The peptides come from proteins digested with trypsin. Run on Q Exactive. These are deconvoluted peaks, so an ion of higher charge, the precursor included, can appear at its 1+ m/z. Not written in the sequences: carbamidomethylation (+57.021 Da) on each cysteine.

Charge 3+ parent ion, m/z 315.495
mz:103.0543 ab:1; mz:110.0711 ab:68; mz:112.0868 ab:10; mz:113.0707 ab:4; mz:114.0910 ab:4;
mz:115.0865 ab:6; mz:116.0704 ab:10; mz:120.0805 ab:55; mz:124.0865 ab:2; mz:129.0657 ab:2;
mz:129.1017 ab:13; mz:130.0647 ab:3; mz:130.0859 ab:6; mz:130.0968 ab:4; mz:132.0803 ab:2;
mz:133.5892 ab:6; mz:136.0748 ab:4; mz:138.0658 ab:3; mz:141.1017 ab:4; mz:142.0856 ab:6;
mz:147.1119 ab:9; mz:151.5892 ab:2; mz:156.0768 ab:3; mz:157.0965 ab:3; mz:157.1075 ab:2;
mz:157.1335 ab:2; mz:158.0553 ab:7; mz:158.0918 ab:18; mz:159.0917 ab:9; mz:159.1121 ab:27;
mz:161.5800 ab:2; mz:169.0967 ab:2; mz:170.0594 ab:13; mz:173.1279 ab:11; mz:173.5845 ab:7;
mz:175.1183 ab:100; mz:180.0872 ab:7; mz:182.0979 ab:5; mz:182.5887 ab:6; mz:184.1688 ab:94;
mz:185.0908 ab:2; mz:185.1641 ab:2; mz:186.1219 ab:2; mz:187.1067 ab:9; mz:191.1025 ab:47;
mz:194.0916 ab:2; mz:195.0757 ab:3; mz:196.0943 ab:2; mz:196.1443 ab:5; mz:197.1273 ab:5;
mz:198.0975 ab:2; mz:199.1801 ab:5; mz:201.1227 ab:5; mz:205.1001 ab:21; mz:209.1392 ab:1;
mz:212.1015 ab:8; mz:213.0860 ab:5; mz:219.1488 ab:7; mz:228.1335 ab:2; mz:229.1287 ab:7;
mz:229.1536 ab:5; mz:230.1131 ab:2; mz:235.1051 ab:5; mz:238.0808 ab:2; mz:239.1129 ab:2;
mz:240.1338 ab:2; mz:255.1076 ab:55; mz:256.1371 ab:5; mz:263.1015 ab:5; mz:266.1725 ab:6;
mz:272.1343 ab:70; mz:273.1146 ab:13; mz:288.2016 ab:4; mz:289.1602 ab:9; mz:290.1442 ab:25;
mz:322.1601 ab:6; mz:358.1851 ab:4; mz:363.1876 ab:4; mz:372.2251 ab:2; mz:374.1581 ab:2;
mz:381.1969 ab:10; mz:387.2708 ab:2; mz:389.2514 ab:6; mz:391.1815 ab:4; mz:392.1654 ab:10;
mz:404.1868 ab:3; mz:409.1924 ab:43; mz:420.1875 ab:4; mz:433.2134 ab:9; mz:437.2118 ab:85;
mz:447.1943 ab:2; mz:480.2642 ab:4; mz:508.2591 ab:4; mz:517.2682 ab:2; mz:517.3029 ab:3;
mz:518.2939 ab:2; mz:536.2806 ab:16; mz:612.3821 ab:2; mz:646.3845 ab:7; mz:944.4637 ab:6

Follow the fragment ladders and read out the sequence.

With m/z 315.495 and charge 3+, the precursor has a neutral mass of 943.463 Da.

Take water plus a proton (19.018) as the start and read the y series from the C-terminus:
y1 175.1183: +156.1005 = R
y2 290.1442: +115.0259 = D
y3 437.2118: +147.0676 = F
y4 536.2806: +99.0688 = V
From the last y ion to the whole peptide (MH+): 408.19 = an unassigned stretch

b ladder, read from the N-terminal end, beginning with a proton (1.007):
b2 272.1343: +271.1270 = a gap (could be D + R, in either order)
b3 409.1924: +137.0581 = H
b4 508.2591: +99.0667 = V
Mass difference, last b ion to MH+ minus H2O: 418.20 = an unassigned stretch

Reading, N- to C-terminus: {271.1270}HVFDR (unresolved stretches are given as masses).

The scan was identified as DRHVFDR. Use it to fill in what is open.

271.1270 Da is DR, whose residues add up to 271.128.
The peptide's calculated mass is 943.462 Da.

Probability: 0.95
Peak labels: 110.0711 imm(H), 112.0868 imm(R-NH3), 120.0805 imm(F), 157.1075 y1-H2O, 158.0918 y1-NH3, 175.1183 y1, 196.0943 b3-H2O++, 205.1001 b3++, 235.1051 int. FD-CO, 255.1076 b2-NH3, 263.1015 int. FD, 272.1343 b2, 273.1146 y2-NH3, 290.1442 y2, 381.1969 a3, 391.1815 b3-H2O, 392.1654 b3-NH3, 409.1924 b3, 420.1875 y3-NH3, 437.2118 y3, 480.2642 a4, 508.2591 b4, 536.2806 y4, 944.4637 prec